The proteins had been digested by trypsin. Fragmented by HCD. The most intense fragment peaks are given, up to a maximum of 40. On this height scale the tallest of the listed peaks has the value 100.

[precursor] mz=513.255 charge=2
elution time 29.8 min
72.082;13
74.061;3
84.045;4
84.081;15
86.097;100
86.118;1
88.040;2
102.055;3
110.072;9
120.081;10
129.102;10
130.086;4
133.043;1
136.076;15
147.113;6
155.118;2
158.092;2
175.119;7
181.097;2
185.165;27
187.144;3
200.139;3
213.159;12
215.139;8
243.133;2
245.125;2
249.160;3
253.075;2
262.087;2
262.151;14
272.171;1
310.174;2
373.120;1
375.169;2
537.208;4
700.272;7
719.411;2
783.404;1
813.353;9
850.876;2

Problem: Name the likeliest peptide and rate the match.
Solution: IVIYC[Carbamidomethyl]DSR (very high)

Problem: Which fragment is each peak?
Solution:
imm. L/I: 86.097
a2+: 185.165
imm. Y: 136.076
y2+: 262.151
imm. V: 72.082
b2+: 213.159
y6+: 813.353
y1+: 175.119
y5+: 700.272
y4+: 537.208
y1-NH3+: 158.092
imm. D: 88.040
y2-NH3+: 245.125
imm. C(cam): 133.043

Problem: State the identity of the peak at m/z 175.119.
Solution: You are looking at y1+ at m/z 175.119, which corresponds to the last residue (R), charge 1+.

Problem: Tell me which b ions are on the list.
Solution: b2.

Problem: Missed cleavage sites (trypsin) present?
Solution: None present.

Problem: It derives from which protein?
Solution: Collagen alpha-1(XXII) chain (COL22A1, Q8NFW1), residues 421 to 428.